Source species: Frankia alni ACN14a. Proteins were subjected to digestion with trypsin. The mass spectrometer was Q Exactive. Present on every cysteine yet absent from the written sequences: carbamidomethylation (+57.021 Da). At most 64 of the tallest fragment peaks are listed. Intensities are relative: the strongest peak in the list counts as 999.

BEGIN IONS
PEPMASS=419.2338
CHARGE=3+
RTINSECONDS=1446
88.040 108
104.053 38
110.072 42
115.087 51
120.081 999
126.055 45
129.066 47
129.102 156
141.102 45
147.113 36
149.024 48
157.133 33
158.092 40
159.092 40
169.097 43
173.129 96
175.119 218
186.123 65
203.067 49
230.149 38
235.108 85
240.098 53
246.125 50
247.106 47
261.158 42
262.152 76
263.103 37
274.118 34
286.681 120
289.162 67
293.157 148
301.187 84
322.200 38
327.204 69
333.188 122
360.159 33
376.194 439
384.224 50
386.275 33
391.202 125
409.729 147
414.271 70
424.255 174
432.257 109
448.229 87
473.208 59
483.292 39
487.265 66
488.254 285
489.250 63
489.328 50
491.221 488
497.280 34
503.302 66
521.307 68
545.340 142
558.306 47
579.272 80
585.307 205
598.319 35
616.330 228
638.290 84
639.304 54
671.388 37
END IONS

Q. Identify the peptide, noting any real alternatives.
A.
1. FKNLPAPPPM(+15.99)K (confidence 99%)

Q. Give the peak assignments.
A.
147.113	y1 +K
391.202	y3 +PM(+15.99)
488.254	y4 +P
585.307	y5 +P
293.157	y5^2
503.302	b4
671.388	b6 +PA
129.102	y1-H2O
327.204	y3-CH4SO
424.255	y4-CH4SO
521.307	y5-CH4SO
261.158	y5-CH4SO^2
104.053	imm(M)
120.081	imm(F)
Further peaks fit a co-eluting peptide: KTALSDFDSNR [z=3] - y1 175.119, b2 230.149, y2 289.162, b3 301.187, y3 376.194, b4 414.271, y4 491.221, b6 616.330, y5 638.290